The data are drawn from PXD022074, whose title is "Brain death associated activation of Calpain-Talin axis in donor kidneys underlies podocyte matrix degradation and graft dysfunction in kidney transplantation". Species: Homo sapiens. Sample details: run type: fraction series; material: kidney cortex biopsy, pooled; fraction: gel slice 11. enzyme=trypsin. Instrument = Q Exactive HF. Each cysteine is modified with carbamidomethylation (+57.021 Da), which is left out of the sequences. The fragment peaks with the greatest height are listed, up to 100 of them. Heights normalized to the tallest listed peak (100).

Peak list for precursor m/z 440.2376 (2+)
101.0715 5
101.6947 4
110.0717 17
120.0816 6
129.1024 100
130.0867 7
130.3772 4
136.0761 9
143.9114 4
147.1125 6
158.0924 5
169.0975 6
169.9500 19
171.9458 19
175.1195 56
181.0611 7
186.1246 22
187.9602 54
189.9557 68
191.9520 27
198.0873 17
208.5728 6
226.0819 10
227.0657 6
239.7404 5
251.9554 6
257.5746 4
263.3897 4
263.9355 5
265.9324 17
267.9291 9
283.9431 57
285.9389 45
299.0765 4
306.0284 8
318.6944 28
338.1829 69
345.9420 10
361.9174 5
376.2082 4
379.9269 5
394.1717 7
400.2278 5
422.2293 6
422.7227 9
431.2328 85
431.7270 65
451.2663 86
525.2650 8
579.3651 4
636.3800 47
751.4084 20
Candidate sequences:
  QDGKIYR	confident, 99%
Share of listed intensity explained: 48%; Cleavages seen: 6 of 6; Stretches of unproven order: none
Identified fragments: 101.0715 = a1 | 136.0761 = imm. Y | 158.0924 = y1-NH3 | 175.1195 = y1 | 186.1246 = internal-GK | 226.0819 = b2-H2O | 227.0657 = b2-NH3 | 318.6944 = y5^2 | 338.1829 = y2 | 376.2082 = y6^2 | 431.2328 = parent-H2O^2 | 431.7270 = parent-NH3^2 | 451.2663 = y3 | 525.2650 = b5-NH3 | 579.3651 = y4 | 636.3800 = y5 | 751.4084 = y6